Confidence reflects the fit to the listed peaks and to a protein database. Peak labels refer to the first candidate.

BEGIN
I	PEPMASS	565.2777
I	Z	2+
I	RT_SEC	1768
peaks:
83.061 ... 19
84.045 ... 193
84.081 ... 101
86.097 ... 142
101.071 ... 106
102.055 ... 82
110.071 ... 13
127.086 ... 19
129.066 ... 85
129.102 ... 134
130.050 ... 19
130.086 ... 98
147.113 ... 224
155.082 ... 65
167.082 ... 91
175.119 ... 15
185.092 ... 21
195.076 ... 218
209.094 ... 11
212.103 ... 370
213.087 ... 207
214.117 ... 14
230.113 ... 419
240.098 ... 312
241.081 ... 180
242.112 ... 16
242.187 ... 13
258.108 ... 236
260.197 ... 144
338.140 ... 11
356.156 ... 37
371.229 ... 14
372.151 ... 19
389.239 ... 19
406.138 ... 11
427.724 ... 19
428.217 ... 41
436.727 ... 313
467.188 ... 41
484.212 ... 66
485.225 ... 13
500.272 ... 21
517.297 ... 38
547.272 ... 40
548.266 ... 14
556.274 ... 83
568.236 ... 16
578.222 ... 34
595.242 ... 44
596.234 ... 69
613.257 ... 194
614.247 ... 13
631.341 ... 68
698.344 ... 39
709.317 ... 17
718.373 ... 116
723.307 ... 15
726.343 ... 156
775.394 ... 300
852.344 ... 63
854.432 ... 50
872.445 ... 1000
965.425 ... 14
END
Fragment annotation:
84.045,E-H2O immonium
84.081,K-NH3 immonium
86.097,L/I immonium
101.071,a1
102.055,E immonium
127.086,internal PG-CO
129.102,y1-H2O
130.086,y1-NH3
147.113,y1
155.082,internal PG
230.113,a2
240.098,b2-H2O
241.081,b2-NH3
242.112,internal PGS
242.187,y2-H2O
258.108,b2
260.197,y2
356.156,internal PGSN
371.229,y3-H2O
372.151,internal NQE
389.239,y3
427.724,y8-H2O^2
428.217,y8-NH3^2
436.727,y8^2
484.212,internal PGSNQ
500.272,y4-NH3
517.297,y4
556.274,precursor-H2O^2
595.242,b6-H2O
596.234,b6-NH3
613.257,b6
631.341,y5
718.373,y6
723.307,b7-H2O
775.394,y7
852.344,b8-H2O
854.432,y8-H2O
872.445,y8
965.425,b9-H2O
Peptide candidates: {"QEPGSNQEIK": "99%"}
Modifications: none
Elemental formula: C46H76N14O19
Explained intensity: 77%
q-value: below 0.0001
Measured neutral mass: 1128.541 Da

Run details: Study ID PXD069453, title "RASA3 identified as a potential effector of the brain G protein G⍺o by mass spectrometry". The sample is from Mus musculus. Conditions of this sample: material: whole brain lysate immunoprecipitate; treatment: anti-Gαo IP, GTPγS; dose: 100 µM nucleotide; extract: gel plug in-gel tryptic digest. For digestion, trypsin was used. Spectra were acquired on Q Exactive Plus.